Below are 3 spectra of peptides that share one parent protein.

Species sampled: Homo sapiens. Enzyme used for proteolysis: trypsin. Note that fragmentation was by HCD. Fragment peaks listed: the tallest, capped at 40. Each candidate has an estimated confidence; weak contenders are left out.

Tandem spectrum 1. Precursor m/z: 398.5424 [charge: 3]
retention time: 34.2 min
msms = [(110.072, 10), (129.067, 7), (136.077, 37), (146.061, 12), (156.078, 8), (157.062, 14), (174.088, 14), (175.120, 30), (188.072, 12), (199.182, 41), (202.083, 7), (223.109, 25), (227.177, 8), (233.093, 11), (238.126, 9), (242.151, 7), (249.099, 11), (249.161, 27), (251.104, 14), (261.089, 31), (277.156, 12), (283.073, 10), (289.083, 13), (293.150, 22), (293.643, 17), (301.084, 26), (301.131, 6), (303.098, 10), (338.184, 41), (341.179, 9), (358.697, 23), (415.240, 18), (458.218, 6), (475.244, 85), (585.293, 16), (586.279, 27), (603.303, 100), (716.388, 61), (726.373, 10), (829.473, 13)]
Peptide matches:
1. NSYLIQHYR - 0.99
Identified fragments: y4 (603.303); y3 (475.244); y5 (716.388); y2 (338.184); internal LI-CO (199.182); imm Y (136.077); y1 (175.120); y4-NH3 (586.279); internal YL-CO (249.161); internal SY-CO (223.109); y5++ (358.697); y6++ (415.240); y4-NH3++ (293.643); y4-H2O (585.293); a2 (174.088); internal SY (251.104); y6 (829.473); internal YL (277.156); internal SY-H2O (233.093); imm H (110.072); y3++ (238.126); internal LI (227.177); internal IQ (242.151); b2 (202.083); y3-NH3 (458.218); internal HY (301.131)

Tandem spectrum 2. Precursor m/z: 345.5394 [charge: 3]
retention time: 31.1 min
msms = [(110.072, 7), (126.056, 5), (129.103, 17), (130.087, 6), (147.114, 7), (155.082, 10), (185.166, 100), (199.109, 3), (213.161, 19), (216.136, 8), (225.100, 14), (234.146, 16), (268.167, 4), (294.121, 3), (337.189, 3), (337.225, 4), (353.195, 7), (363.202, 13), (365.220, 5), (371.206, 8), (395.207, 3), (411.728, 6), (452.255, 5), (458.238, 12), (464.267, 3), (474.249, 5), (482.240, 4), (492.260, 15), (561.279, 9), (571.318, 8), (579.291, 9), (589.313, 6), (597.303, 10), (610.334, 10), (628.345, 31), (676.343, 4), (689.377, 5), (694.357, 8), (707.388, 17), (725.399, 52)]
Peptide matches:
1. VLPPGLSHSK - 0.99
Identified fragments: a2 (185.166); y7 (725.399); y6 (628.345); b2 (213.161); y7-H2O (707.388); y1-H2O (129.103); y2 (234.146); internal PGLSH (492.260); internal SH (225.100); y7++ (363.202); y4 (458.238); y6-H2O (610.334); internal PG (155.082); internal PGLSHS (579.291); y3 (371.206); y5 (571.318); y2-H2O (216.136); y1 (147.114); y3-H2O (353.195); imm H (110.072); y1-NH3 (130.087); internal PPGLSH (589.313); y8++ (411.728); internal LPPG (365.220); internal PPGLS (452.255); internal PGL (268.167); internal GLSH (395.207)

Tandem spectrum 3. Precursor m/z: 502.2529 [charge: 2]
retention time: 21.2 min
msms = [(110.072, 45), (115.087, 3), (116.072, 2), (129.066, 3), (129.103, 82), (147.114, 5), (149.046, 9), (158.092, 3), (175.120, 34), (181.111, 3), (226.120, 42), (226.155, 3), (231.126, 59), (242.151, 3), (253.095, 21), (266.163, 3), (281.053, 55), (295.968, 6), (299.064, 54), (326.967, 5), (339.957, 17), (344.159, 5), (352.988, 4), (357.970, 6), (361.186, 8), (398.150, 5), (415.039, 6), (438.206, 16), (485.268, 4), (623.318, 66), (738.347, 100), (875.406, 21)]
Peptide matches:
1. KHDYVGER - 0.99
Identified fragments: y6 (738.347); y5 (623.318); imm H (110.072); y1 (175.120); internal HD (253.095); y7 (875.406); y7++ (438.206); y3 (361.186); y3-NH3 (344.159); y1-NH3 (158.092); b2 (266.163)

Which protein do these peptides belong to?
Zinc finger imprinted 2 (ZIM2, Q9NZV7).

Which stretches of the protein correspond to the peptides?
VLPPGLSHSK (439-448), KHDYVGER (457-464), NSYLIQHYR (478-486).

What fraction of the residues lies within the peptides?
27 out of 527 residues (5%).